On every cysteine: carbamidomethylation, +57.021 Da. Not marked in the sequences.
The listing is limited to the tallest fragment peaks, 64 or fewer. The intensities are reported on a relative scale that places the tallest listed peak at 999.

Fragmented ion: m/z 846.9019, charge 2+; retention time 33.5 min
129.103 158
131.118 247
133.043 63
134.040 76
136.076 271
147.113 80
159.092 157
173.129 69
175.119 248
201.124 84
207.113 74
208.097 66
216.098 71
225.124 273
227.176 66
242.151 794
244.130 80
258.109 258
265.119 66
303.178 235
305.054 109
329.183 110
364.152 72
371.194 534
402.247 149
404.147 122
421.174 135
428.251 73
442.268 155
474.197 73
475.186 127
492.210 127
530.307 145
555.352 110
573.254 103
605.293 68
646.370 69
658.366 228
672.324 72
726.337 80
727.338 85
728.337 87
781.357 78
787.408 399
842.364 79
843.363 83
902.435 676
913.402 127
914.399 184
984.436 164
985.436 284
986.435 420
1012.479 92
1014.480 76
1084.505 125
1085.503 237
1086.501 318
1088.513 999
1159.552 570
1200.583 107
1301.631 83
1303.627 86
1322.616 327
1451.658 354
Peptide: IQEYAWDEQQVQR [confident]
Mods: none; Monoisotopic mass: 1691.7903 Da; Error: -0.7 ppm; Intensity explained: 59%; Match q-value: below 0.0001; Order not fixed by the main ion series: I1-Q2
Peak labels: 175.119 y1 | 303.178 y2 | 402.247 y3 | 530.307 y4 | 658.366 y5 | 787.408 y6 | 902.435 y7 | 1088.513 y8 | 1159.552 y9 | 1322.616 y10 | 1451.658 y11 | 726.337 y11²⁺ | 242.151 b2 | 371.194 b3 | 605.293 b5 | 781.357 y12-H2O²⁺ | 225.124 b2-NH3 | 258.109 internal QE | 364.152 internal EYA | 421.174 internal QEY | 492.210 internal QEYA | 136.076 imm(Y) | 159.092 imm(W)

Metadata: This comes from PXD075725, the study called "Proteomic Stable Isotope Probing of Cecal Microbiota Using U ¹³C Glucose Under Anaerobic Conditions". Recorded for this sample: organism: mouse cecal microbiota; treatment: 100% U-13C glucose labelling; medium: deoxygenated M9 medium with 0.3 g/L sodium thioglycolate; setting: anaerobic incubation. Digestion of the proteins employed trypsin. Setup: Orbitrap Fusion Lumos, HCD.